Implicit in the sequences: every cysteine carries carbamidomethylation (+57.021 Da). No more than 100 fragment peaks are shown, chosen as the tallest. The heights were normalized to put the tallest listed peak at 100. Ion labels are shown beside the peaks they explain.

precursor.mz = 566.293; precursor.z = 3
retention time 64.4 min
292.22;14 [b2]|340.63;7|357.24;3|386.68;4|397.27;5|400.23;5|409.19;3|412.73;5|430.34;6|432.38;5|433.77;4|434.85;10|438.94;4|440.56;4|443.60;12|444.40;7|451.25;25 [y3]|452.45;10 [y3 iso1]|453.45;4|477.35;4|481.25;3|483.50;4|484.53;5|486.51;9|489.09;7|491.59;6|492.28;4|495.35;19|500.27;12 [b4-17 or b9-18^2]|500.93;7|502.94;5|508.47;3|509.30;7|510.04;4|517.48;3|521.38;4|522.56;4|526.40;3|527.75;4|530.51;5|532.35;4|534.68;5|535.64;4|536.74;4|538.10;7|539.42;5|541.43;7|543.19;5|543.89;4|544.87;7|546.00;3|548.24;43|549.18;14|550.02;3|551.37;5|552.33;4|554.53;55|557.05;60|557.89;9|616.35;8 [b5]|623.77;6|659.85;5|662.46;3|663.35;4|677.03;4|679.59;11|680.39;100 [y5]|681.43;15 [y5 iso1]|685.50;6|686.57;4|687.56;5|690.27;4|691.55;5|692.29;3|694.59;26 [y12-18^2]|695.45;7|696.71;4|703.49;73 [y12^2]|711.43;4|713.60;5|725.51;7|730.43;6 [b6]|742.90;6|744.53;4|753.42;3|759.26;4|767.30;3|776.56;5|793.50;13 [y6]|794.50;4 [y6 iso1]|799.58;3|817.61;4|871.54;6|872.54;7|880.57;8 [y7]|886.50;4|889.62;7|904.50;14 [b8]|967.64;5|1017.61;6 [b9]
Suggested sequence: YKPQVNSSINDYIR
Assignment confidence: 0.99
Mods: none
Calculated monoisotopic mass: 1695.8580 Da
Matched intensity: 36%
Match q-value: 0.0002
Order not fixed by the main ion series: Y1-K2, P3-V5, N10-D11, Y12-R14

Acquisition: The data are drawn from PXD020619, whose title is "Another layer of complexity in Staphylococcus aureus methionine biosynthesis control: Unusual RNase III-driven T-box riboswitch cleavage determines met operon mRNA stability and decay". Species: Staphylococcus aureus subsp. aureus str. Newman. Proteolysis: trypsin. The data were collected using CID fragmentation. Fragment tolerance: 0.5 m/z.